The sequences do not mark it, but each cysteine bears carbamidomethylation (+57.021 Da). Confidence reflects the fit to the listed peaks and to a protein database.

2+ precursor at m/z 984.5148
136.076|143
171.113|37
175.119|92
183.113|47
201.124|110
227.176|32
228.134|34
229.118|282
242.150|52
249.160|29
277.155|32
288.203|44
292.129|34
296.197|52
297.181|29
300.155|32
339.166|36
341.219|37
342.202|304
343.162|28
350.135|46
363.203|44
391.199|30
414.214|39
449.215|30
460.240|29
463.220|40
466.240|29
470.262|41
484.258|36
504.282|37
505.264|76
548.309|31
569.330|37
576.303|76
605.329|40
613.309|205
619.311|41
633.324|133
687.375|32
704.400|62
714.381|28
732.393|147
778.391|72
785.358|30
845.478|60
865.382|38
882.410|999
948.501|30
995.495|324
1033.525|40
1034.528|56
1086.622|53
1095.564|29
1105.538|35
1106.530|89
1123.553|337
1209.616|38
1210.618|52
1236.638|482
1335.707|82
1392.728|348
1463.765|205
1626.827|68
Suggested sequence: DLLYAGVLQLPGDFW[Trp->Kynurenin]TR
Match confidence: 0.90
Modified residues: oxidation to kynurenine on W15
Elemental formula: C92H138N22O26
Error: -0.1 ppm
Matched intensity: 83%
Bond coverage: 13 of 16
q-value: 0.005
Organism: Cupriavidus necator
Precursor neutral mass: 1967.015 Da
Order not fixed by the main ion series: D1-L2, G12-D13, W15-T16
Ions assigned: 882.410 (y7+) | 1236.638 (y10+) | 1392.728 (y12+) | 1123.553 (y9+) | 995.495 (y8+) | 342.202 (b3+) | 229.118 (b2+) | 1463.765 (y13+) | 613.309 (y4+) | 732.393 (b7+) | 136.076 (immonium Y) | 633.324 (b6+) | 201.124 (a2+) | 175.119 (y1+) | 1106.530 (y9-NH3+) | 1335.707 (y11+) | 505.264 (b4+) | 576.303 (b5+) | 1626.827 (y14+) | 704.400 (a7+) | 845.478 (b8+) | 1086.622 (b10+) | 242.150 (internal-LQ) | 605.329 (a6+) | 865.382 (y7-NH3+) | 341.219 (internal-VLQ) | 1105.538 (y9-H2O+) | 228.134 (internal-AGV) | 292.129 (internal-W[Trp->Kynurenin]T) | 277.155 (internal-LY) | 227.176 (internal-LL) | 548.309 (a5+) | 449.215 (y3-NH3+) | 391.199 (internal-YAGV) | 785.358 (y6+) | 249.160 (internal-LY-CO) | 466.240 (y3+) | 714.381 (b7-H2O+)

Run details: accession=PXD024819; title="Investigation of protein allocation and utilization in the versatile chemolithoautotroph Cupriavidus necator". Derived from Cupriavidus necator H16. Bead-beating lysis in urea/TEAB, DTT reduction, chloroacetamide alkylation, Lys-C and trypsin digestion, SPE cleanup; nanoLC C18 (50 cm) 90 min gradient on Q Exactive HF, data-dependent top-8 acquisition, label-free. Experimental condition: strain: H16 (DSM 428); genome: GCA_000009285.2; material: whole cells; setting: chemostat steady state; medium: minimal medium, ammonium limitation (fructose carbon source); dilution rate: 0.25 per hour. Proteolysis: trypsin. Setup: Q Exactive HF, HCD.